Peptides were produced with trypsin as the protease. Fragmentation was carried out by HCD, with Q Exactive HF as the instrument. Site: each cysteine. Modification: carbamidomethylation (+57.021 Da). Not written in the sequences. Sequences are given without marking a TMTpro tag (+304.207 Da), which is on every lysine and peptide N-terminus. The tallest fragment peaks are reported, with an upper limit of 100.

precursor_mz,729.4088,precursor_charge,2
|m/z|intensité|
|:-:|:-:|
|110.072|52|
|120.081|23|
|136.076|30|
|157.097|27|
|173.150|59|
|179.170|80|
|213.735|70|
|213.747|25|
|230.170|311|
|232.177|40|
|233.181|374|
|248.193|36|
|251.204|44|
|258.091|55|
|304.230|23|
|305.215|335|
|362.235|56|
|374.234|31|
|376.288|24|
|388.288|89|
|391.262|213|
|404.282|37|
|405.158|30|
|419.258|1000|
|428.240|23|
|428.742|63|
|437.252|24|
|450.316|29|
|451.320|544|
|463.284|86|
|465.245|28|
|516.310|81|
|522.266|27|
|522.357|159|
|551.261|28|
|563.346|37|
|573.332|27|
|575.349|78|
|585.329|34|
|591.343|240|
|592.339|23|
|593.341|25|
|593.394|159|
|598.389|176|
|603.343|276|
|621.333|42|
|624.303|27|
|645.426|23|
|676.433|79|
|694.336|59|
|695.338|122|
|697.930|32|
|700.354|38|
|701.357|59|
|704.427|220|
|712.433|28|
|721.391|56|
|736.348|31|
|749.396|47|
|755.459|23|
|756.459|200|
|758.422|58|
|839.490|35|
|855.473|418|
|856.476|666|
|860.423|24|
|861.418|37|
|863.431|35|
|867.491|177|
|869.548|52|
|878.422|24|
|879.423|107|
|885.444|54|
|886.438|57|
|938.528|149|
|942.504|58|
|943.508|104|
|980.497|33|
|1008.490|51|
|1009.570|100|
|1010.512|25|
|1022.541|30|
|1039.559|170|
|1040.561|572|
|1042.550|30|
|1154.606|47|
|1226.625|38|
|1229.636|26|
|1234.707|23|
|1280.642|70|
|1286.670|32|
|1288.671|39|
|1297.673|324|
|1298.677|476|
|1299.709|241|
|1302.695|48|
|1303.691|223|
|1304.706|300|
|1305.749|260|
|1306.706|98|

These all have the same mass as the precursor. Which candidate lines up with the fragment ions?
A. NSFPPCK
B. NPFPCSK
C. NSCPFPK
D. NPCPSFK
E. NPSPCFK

Best fit: E

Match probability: 0.98
Ion assignments: 419.258 b1, 451.320 y1, 855.473 y4, 305.215 tag ion, 603.343 b3, 391.262 a1, 598.389 y2, 1039.559 y6, 516.310 b2, 575.349 a3, 758.422 y3, 942.504 y5, 585.329 b3-H2O, 405.158 internal PCF, 860.423 b5, 120.081 imm(F), 428.240 y4^2+